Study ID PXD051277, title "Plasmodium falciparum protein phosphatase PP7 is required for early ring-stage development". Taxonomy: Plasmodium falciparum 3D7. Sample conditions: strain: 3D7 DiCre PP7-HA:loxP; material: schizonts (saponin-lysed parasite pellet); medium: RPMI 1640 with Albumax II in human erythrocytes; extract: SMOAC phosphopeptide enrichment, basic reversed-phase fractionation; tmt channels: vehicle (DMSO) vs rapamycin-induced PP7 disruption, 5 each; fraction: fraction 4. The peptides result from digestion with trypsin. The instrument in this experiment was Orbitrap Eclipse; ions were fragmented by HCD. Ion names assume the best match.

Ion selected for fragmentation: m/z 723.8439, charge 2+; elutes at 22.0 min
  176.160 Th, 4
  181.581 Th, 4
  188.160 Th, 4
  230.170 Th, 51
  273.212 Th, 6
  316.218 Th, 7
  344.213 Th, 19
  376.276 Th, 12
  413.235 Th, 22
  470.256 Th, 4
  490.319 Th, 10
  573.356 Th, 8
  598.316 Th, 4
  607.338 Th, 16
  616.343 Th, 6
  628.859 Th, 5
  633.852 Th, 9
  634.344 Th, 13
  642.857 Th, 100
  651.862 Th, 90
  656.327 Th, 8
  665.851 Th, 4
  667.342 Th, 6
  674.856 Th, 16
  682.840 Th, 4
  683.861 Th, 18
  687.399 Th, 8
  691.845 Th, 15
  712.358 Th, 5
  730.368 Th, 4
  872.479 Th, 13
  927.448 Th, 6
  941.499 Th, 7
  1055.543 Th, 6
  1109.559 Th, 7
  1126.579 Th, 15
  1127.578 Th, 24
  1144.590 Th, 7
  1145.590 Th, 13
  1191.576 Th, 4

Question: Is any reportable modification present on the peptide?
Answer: Yes, modified as follows: a TMT 6/10/11-plex tag on the N-terminus, phosphorylation on S2, oxidation on M6 and a TMT 6/10/11-plex tag on K8.

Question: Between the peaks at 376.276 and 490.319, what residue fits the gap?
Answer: Taking the difference yields 114.043, in agreement with asparagine (N), residue mass 114.043.

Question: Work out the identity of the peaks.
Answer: 230.170 is intact tag | 316.218 is a1 | 344.213 is b1 | 376.276 is y1 | 413.235 is b2-H3PO4 | 470.256 is b3-H3PO4 | 490.319 is y2 | 573.356 is y3-CH4SO | 598.316 is b4-H3PO4 | 674.856 is p-H3PO4^2 | 687.399 is y4-CH4SO | 691.845 is p-CH4SO^2 | 712.358 is b5-H3PO4 | 872.479 is y6-CH4SO

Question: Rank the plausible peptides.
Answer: (+229.16)-NS(+79.97)GQNM(+15.99)NK(+229.16) (prob. 0.99)